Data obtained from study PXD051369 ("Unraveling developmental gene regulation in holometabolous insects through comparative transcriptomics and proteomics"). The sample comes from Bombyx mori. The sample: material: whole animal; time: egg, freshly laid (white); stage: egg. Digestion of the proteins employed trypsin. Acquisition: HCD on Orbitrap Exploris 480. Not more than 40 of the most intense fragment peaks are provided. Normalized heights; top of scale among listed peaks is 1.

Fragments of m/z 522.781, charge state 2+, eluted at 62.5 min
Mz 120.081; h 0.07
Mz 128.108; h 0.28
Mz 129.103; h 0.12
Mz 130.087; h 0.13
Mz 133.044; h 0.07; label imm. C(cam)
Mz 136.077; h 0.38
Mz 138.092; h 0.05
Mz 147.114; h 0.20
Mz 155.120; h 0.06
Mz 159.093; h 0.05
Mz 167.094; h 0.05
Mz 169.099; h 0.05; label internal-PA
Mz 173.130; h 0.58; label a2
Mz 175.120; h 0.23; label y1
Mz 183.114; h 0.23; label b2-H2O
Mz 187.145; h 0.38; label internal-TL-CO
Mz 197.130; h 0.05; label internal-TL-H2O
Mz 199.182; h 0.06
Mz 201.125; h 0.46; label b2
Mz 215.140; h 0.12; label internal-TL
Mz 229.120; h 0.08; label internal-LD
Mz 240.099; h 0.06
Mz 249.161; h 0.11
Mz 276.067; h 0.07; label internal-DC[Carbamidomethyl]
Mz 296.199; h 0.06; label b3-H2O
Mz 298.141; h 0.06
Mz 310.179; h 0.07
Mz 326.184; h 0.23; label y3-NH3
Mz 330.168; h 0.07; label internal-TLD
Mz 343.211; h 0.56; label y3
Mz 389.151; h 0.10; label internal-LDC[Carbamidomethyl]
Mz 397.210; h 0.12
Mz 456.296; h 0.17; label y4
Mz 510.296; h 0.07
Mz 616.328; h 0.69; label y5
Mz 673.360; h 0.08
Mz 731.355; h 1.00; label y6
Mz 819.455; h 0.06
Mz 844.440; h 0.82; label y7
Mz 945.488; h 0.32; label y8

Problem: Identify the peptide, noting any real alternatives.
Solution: VTLDC[Carbamidomethyl]IPAR (prob. 0.99)

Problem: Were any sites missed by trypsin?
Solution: Count: 0.